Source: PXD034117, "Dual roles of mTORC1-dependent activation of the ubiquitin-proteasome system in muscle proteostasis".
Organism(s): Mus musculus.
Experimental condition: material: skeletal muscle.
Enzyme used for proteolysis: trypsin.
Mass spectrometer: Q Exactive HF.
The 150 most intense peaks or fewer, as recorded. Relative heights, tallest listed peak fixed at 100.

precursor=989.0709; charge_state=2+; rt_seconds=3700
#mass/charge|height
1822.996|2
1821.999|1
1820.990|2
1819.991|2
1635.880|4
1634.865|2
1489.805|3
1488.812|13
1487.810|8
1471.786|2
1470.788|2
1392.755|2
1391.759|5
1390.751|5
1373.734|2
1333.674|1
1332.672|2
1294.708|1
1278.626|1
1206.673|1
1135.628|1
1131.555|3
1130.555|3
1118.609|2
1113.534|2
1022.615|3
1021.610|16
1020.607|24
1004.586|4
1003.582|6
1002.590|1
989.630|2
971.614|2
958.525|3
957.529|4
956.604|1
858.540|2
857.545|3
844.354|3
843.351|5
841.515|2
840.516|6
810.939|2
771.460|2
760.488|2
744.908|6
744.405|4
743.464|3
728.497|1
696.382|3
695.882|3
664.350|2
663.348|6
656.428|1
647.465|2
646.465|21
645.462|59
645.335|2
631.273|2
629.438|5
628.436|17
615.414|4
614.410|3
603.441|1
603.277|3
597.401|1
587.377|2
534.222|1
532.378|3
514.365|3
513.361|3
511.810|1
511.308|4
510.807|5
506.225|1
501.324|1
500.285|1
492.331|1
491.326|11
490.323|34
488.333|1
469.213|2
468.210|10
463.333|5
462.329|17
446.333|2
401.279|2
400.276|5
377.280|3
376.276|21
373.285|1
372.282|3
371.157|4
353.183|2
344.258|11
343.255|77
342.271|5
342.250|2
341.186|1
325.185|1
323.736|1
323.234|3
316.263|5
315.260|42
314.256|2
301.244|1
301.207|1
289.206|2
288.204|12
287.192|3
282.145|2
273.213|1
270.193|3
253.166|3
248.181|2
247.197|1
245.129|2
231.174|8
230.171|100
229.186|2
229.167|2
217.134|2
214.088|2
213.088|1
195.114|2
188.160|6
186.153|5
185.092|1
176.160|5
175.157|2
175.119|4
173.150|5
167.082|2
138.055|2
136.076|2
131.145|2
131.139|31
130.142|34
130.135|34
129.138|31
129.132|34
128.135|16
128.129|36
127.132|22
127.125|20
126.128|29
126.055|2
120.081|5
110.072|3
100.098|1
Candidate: (tmt)-LFPPSADYPDLRK(tmt)
ID confidence: 99%
Precursor mass error: +6.9 ppm; Share of listed intensity explained: 85%; Cleavages seen: 11 of 12; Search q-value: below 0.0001; Protein: Creatine kinase S-type, mitochondrial (Ckmt2, Q6P8J7); Taxon: Mus musculus; Measured neutral mass: 1976.127 Da
Explained peaks: 120.081: immonium F | 126.128: tag reporter | 127.125: tag reporter | 127.132: tag reporter | 128.129: tag reporter | 128.135: tag reporter | 129.132: tag reporter | 129.138: tag reporter | 130.135: tag reporter | 130.142: tag reporter | 131.139: tag reporter | 131.145: tag reporter | 136.076: immonium Y | 167.082: int PS-H2O | 185.092: int PS | 195.114: int PP | 213.088: int PD | 217.134: int FP-CO | 230.171: cleaved tag | 231.174: cleaved tag isotope | 245.129: int FP | 270.193: int LR | 282.145: int PPS | 315.260: a1 | 316.263: a1 isotope | 343.255: b1 | 344.258: b1 isotope | 353.183: int PPSA | 371.157: int PSAD | 376.276: y1 | 377.280: y1 isotope | 462.329: a2 | 463.333: a2 isotope | 468.210: int PPSAD | 469.213: int PPSAD isotope | 490.323: b2 | 491.326: b2 isotope | 492.331: b2 2nd isotope | 510.807: y6²⁺ | 511.308: y6²⁺ isotope | 511.810: y6²⁺ 2nd isotope | 514.365: y2-H2O | 532.378: y2 | 534.222: int PSADY | 587.377: b3 | 628.436: y3-NH3 | 629.438: y3-NH3 isotope | 631.273: int PPSADY | 645.462: y3 | 646.465: y3 isotope | 647.465: y3 2nd isotope | 695.882: y10²⁺ | 696.382: y10²⁺ isotope | 743.464: y4-NH3 | 744.405: y11²⁺ | 744.908: y11²⁺ isotope | 760.488: y4 | 771.460: b5 | 840.516: y5-NH3 | 841.515: y5-NH3 isotope | 857.545: y5 | 957.529: b7 | 958.525: b7 isotope | 1002.590: y6-H2O | 1003.582: y6-NH3 | 1004.586: y6-NH3 isotope | 1020.607: y6 | 1021.610: y6 isotope | 1022.615: y6 2nd isotope | 1118.609: y7-NH3 | 1135.628: y7 | 1206.673: y8 | 1332.672: b10 | 1333.674: b10 isotope | 1373.734: y10-NH3 | 1390.751: y10 | 1391.759: y10 isotope | 1392.755: y10 2nd isotope | 1470.788: y11-NH3 | 1471.786: y11-NH3 isotope | 1487.810: y11 | 1488.812: y11 isotope | 1489.805: y11 2nd isotope | 1634.865: y12